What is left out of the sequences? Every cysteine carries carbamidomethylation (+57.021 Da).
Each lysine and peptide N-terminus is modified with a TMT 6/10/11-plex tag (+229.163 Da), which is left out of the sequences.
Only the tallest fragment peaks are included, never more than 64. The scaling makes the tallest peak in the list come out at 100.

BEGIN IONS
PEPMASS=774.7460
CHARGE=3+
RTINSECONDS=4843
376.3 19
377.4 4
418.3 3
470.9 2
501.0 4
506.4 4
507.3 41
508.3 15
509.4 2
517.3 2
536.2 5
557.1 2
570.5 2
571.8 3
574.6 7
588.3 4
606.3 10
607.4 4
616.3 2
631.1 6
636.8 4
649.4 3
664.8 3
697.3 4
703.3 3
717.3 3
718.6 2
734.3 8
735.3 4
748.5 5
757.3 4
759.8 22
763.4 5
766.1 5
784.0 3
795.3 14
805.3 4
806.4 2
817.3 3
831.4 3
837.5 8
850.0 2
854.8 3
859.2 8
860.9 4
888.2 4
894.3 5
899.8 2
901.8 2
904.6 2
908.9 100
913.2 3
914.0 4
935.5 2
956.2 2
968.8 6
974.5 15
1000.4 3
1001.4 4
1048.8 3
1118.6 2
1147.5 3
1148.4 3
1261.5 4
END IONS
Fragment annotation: 376.3: y1, 507.3: y2, 606.3: y3, 734.3: y4, 805.3: y5, 697.3: y10++, 616.3: b4, 703.3: b5, 1000.4: b8, 1147.5: b9, 759.8: b12++, 795.3: b13++, 908.9: b15++, 974.5: b16++, 377.4: y1 M+1, 508.3: y2 M+1, 607.4: y3 M+1, 735.3: y4 M+1, 806.4: y5 M+1
Candidate: PGTMSPEAFLQEAQVMK
Match confidence: 99%
Other contenders: none in contention
Theoretical neutral mass: 2321.2165 Da; Mass error: -0.2 ppm; Intensity explained: 63%; Backbone bonds with an ion: 10 of 16; Protein: Proto-oncogene tyrosine-protein kinase Src (SRC, P12931); Location: 302-318; Precursor neutral mass: 2321.216 Da; Order not fixed by the main ion series: P1-M4, P6-E7, L10-E12

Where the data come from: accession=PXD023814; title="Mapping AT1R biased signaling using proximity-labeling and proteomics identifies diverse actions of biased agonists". Organism of origin: Homo sapiens. Sample details: material: cells (streptavidin-enriched proximity-labeled proteins); genotype: doxycycline-inducible AT1R-APEX overexpression; extract: biotin-streptavidin enrichment; method: TMT multiplexed labeling, Orbitrap. Peptides were generated by digestion with trypsin. The data were collected using CID fragmentation. Fragment masses are of low resolution, good to about 0.5 m/z.